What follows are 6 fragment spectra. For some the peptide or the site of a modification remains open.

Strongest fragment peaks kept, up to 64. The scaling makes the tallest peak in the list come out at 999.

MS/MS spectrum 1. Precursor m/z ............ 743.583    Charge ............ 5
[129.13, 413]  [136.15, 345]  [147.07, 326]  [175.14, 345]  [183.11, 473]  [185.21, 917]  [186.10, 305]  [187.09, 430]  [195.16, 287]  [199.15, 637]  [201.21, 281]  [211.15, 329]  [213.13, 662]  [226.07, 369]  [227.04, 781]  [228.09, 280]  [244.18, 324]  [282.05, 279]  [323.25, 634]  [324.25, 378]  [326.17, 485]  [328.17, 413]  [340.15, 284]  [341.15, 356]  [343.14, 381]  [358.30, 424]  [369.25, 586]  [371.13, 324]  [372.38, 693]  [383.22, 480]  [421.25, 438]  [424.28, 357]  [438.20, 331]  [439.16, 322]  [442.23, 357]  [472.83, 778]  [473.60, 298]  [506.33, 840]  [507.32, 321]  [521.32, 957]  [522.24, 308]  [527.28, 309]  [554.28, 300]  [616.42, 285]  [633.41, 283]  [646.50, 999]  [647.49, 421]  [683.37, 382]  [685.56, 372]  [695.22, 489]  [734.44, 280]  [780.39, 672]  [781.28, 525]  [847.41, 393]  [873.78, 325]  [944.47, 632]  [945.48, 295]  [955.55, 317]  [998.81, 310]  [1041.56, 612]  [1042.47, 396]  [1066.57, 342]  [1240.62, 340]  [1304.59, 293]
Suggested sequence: no reliable match

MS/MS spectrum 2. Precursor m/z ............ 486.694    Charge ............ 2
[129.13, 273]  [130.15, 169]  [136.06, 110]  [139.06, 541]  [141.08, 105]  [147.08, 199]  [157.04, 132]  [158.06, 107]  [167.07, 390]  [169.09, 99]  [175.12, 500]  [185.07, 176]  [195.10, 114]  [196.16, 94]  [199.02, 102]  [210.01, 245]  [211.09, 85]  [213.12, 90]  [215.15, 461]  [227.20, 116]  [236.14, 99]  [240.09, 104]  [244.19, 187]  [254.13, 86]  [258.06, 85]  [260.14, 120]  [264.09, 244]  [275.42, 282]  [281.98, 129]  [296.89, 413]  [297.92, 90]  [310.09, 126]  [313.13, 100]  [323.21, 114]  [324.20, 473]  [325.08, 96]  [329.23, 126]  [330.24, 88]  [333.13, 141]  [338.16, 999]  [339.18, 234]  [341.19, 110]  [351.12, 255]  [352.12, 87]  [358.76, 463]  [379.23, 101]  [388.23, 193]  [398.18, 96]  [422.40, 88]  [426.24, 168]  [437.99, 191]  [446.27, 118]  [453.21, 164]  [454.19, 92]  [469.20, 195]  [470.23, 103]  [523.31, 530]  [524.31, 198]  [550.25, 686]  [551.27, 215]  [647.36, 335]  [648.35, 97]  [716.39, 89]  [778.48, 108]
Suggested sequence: GTS[Phospho]PPDYR, probability 0.85 or GT[Phospho]SPPDYR, probability 0.10
Too few site-determining ions to place the modification firmly.
Identified fragments (best match):
[129.13, 273](?)  [130.15, 169](?)  [136.06, 110](immonium Y)  [139.06, 541](?)  [141.08, 105](b2-H2O)  [147.08, 199](?)  [157.04, 132](y1-H2O)  [158.06, 107](?)  [167.07, 390](?)  [169.09, 99](?)  [175.12, 500](y1)  [185.07, 176](?)  [195.10, 114](?)  [196.16, 94](?)  [199.02, 102](?)  [210.01, 245](?)  [211.09, 85](?)  [213.12, 90](?)  [215.15, 461](?)  [227.20, 116](?)  [236.14, 99](?)  [240.09, 104](?)  [244.19, 187](?)  [254.13, 86](?)  [258.06, 85](?)  [260.14, 120](?)  [264.09, 244](?)  [275.42, 282](?)  [281.98, 129](?)  [296.89, 413](?)  [297.92, 90](?)  [310.09, 126](?)  [313.13, 100](?)  [323.21, 114](?)  [324.20, 473](y5 2+)  [325.08, 96](?)  [329.23, 126](?)  [330.24, 88](?)  [333.13, 141](?)  [338.16, 999](y2)  [339.18, 234](?)  [341.19, 110](?)  [351.12, 255](?)  [352.12, 87](?)  [358.76, 463](y6-H3PO4 2+)  [379.23, 101](?)  [388.23, 193](?)  [398.18, 96](?)  [422.40, 88](?)  [426.24, 168](?)  [437.99, 191](precursor-H3PO4 2+)  [446.27, 118](?)  [453.21, 164](y3)  [454.19, 92](?)  [469.20, 195](?)  [470.23, 103](?)  [523.31, 530](?)  [524.31, 198](?)  [550.25, 686](y4)  [551.27, 215](y4 isotope)  [647.36, 335](y5)  [648.35, 97](y5 isotope)  [716.39, 89](y6-H3PO4)  [778.48, 108](?)

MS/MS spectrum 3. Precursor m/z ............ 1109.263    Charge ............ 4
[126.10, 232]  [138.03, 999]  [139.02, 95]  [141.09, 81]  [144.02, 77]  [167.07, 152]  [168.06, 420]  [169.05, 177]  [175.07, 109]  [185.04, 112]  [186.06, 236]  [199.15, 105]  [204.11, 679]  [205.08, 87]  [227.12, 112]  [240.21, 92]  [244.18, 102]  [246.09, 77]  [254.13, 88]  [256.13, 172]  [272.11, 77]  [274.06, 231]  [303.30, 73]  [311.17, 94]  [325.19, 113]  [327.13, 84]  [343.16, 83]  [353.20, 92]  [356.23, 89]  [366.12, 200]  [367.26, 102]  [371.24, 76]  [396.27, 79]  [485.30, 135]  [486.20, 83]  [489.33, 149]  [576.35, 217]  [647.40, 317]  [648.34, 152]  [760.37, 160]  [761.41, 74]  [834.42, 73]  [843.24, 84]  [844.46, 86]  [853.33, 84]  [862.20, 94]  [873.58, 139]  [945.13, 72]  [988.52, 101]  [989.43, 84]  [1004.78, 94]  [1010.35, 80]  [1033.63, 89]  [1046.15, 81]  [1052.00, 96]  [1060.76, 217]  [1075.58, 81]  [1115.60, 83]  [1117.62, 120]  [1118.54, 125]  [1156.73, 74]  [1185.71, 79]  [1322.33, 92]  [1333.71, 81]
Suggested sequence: no reliable match

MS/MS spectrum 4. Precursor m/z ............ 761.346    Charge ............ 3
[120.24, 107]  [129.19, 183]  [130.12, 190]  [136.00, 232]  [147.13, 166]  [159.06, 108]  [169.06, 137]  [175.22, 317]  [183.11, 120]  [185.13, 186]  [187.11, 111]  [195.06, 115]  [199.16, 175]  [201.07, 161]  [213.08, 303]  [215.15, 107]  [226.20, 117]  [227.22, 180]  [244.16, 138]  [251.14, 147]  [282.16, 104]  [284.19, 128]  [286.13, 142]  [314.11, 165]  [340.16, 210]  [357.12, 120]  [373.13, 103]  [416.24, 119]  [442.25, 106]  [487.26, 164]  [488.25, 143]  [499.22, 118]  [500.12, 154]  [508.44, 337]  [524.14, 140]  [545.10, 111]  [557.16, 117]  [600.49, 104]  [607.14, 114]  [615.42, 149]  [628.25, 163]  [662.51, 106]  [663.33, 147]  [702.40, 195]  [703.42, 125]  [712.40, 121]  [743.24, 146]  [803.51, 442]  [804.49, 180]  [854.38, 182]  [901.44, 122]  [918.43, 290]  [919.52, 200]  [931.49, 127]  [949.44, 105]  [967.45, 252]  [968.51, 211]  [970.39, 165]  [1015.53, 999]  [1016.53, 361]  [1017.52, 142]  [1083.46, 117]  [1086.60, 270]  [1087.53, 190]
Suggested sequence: GTDS[Phospho]TSDPELIAPDTSQALQR, probability 0.45 or GTDST[Phospho]SDPELIAPDTSQALQR, probability 0.25 or GTDSTS[Phospho]DPELIAPDTSQALQR, probability 0.25 or GT[Phospho]DSTSDPELIAPDTSQALQR, probability 0.05
Too few site-determining ions to place the modification firmly.
Identified fragments (best match):
[120.24, 107](?)  [129.19, 183](?)  [130.12, 190](?)  [136.00, 232](?)  [147.13, 166](?)  [159.06, 108](b2)  [169.06, 137](?)  [175.22, 317](y1)  [183.11, 120](?)  [185.13, 186](?)  [187.11, 111](?)  [195.06, 115](?)  [199.16, 175](?)  [201.07, 161](?)  [213.08, 303](?)  [215.15, 107](?)  [226.20, 117](?)  [227.22, 180](?)  [244.16, 138](y4 2+)  [251.14, 147](?)  [282.16, 104](?)  [284.19, 128](?)  [286.13, 142](?)  [314.11, 165](?)  [340.16, 210](?)  [357.12, 120](?)  [373.13, 103](?)  [416.24, 119](y3)  [442.25, 106](?)  [487.26, 164](y4)  [488.25, 143](?)  [499.22, 118](?)  [500.12, 154](?)  [508.44, 337](y9 2+)  [524.14, 140](b5-H2O)  [545.10, 111](?)  [557.16, 117](?)  [600.49, 104](y11 2+)  [607.14, 114](?)  [615.42, 149](y5)  [628.25, 163](?)  [662.51, 106](?)  [663.33, 147](?)  [702.40, 195](y6)  [703.42, 125](?)  [712.40, 121](?)  [743.24, 146](b8-H3PO4)  [803.51, 442](y7)  [804.49, 180](y7 isotope)  [854.38, 182](?)  [901.44, 122](y8-NH3)  [918.43, 290](y8)  [919.52, 200](y8 isotope)  [931.49, 127](?)  [949.44, 105](?)  [967.45, 252](?)  [968.51, 211](?)  [970.39, 165](b9)  [1015.53, 999](y9)  [1016.53, 361](y9 isotope)  [1017.52, 142](?)  [1083.46, 117](b10)  [1086.60, 270](y10)  [1087.53, 190](y10 isotope)

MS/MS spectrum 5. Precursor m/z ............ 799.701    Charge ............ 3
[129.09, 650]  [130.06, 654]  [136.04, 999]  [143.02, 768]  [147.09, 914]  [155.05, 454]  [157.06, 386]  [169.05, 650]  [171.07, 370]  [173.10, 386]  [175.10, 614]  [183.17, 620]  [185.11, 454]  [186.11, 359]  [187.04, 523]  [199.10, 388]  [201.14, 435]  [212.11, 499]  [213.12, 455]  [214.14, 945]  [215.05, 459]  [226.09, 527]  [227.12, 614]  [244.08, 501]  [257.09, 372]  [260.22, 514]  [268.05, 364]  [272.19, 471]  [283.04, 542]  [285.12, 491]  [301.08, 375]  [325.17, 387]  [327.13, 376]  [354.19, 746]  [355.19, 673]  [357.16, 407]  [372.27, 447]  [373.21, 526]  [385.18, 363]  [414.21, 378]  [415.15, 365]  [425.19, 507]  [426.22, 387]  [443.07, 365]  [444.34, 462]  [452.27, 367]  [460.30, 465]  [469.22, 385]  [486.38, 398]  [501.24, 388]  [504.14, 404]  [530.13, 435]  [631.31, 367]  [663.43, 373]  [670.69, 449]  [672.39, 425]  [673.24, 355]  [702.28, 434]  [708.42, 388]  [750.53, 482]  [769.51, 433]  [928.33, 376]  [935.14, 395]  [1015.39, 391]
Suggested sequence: unidentified

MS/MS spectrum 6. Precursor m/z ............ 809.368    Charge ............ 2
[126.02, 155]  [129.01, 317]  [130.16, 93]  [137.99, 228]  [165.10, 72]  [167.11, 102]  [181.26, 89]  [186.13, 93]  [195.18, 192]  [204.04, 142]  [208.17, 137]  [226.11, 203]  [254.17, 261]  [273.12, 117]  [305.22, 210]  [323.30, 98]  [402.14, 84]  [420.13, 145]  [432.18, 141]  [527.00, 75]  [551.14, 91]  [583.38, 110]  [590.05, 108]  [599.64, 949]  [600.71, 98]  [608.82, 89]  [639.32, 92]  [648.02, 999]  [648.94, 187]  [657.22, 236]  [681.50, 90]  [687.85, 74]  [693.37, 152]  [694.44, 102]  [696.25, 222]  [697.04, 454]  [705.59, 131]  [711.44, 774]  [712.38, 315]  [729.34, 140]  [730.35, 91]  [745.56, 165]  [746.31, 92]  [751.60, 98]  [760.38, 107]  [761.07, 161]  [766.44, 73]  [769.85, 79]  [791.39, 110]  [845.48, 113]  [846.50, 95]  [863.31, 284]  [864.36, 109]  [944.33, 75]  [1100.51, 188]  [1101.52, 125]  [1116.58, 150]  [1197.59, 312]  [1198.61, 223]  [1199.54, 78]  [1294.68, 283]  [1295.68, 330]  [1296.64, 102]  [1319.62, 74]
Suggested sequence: no peptide assigned

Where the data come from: Sample species: Mus musculus. Run on Orbitrap Fusion Lumos. The fragment scans are low resolution (about ±0.5 m/z).